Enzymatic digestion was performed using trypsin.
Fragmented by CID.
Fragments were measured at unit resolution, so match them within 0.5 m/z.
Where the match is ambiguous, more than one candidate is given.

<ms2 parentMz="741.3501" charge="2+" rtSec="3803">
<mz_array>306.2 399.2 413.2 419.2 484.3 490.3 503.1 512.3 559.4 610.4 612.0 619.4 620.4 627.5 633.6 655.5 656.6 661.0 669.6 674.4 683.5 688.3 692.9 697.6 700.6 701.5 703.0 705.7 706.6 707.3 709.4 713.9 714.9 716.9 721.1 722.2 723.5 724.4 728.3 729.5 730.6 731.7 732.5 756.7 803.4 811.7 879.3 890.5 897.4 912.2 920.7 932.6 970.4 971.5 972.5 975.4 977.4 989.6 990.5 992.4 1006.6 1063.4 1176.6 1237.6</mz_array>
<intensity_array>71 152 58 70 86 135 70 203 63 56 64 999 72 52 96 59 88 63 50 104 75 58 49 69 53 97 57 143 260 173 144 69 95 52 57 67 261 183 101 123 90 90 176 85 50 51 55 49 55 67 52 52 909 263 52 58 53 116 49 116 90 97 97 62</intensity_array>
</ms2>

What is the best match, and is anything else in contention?
#1 DEPYSSEAIALMR: 0.99

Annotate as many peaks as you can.
619.4 y11^2
732.5 p-H2O^2
490.3 y4
992.4 b9
674.4 y6
1176.6 b11
1063.4 b10
306.2 y2
419.2 y3
1237.6 y11
879.3 b8
803.4 y7
890.5 y8